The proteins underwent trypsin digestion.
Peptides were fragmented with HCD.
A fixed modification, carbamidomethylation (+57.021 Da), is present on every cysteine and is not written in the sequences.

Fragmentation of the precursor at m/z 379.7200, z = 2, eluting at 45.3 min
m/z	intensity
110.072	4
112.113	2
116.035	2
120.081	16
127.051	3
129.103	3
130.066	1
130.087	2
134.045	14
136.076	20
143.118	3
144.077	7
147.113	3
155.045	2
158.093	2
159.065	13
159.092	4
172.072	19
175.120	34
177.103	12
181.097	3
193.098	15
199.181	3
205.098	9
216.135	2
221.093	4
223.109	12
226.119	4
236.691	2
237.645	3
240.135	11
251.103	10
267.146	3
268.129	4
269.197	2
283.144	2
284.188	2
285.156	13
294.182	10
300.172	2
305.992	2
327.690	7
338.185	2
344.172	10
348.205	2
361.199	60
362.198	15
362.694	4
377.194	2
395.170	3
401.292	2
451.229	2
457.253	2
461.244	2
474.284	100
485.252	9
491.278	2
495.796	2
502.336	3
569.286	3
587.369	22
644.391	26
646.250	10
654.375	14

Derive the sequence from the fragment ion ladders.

The precursor ion at m/z 379.7200 carries charge 2+, so its neutral mass is 757.425 Da.

In the y series, reading runs from the C-terminus and begins at water plus a proton (19.018):
y1 175.120: +156.102 = R
y2 361.199: +186.079 = W
y3 474.284: +113.085 = L/I
y4 587.369: +113.085 = L/I
y5 644.391: +57.022 = G
Last y -> MH+ (whole peptide): 114.04 = N

Beginning at a proton (1.007), read the b ions from the N-terminus:
b2 172.072: +171.065 = perhaps G + N (order unknown)
b3 285.156: +113.084 = L/I
End of the b ladder to MH+ - H2O: 455.27 = residues not identified by this step

The match is the peptide NGLIWR. Its calculated mass is 757.424 Da. The masses do not tell L from I, so that choice is not read from the ladders.

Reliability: almost certain
Assigned peaks:
175.120 y1
361.199 y2
474.284 y3
587.369 y4
644.391 y5
172.072 b2
285.156 b3
158.093 y1-NH3
344.172 y2-NH3
457.253 y3-NH3
155.045 b2-NH3
267.146 b3-H2O
268.129 b3-NH3
144.077 a2
300.172 int. IW
159.092 imm(W)